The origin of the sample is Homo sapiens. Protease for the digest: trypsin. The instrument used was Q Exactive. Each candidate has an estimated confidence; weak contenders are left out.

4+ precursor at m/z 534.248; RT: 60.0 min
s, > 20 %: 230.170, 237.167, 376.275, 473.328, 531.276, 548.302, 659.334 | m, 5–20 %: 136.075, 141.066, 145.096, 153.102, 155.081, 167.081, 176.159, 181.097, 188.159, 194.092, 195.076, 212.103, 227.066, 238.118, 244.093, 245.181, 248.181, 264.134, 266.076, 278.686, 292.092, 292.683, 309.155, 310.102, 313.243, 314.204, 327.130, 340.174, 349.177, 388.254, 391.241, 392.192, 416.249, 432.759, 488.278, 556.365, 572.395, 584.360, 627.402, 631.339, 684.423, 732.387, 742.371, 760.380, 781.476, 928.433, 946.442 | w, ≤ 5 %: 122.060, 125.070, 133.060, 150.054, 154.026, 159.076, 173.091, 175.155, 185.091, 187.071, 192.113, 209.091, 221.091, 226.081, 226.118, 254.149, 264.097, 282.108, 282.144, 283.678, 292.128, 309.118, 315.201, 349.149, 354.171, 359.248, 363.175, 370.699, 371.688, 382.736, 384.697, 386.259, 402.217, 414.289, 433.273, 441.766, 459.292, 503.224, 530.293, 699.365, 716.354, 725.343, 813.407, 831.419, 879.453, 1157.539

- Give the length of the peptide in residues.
  A total of 14 residues.

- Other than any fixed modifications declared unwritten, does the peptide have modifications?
  Yes, modified as follows: a TMT 6/10/11-plex tag on the N-terminus, phosphorylation on T8, phosphorylation on T12 and a TMT 6/10/11-plex tag on K14.

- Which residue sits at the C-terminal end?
  K (lysine).

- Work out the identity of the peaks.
  145.10 -> int(TA-CO), 155.08 -> int(PG), 159.08 -> int(AD-CO), 173.09 -> int(TA), 187.07 -> int(AD), 226.12 -> int(PGA), 230.17 -> intact tag, 237.17 -> y2 2+, 244.09 -> int(DQ), 278.69 -> y3-H3PO4 2+, 314.20 -> y4-H3PO4 2+, 359.25 -> y1-NH3, 376.28 -> y1, 388.25 -> a1, 391.24 -> y6-H3PO4 2+, 416.25 -> b1, 473.33 -> y2, 531.28 -> b2, 556.37 -> y3-H3PO4, 627.40 -> y4-H3PO4, 631.34 -> a3, 659.33 -> b3, 684.42 -> y5-H3PO4, 732.39 -> a4, 742.37 -> b4-H2O, 760.38 -> b4, 781.48 -> y6-H3PO4, 813.41 -> b5-H2O, 831.42 -> b5, 879.45 -> y6, 928.43 -> b6-H2O, 946.44 -> b6, 1157.54 -> b8-H3PO4

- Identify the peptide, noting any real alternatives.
  1. (tmt)-WDQTADQT(ph)PGAT(ph)PK(tmt) (prob. 95%)

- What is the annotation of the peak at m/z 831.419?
  m/z 831.419 is b5: the first 5 residues (WDQTA), charge 1+.

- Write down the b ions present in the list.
  b1, b2, b3, b4, b5 and b6.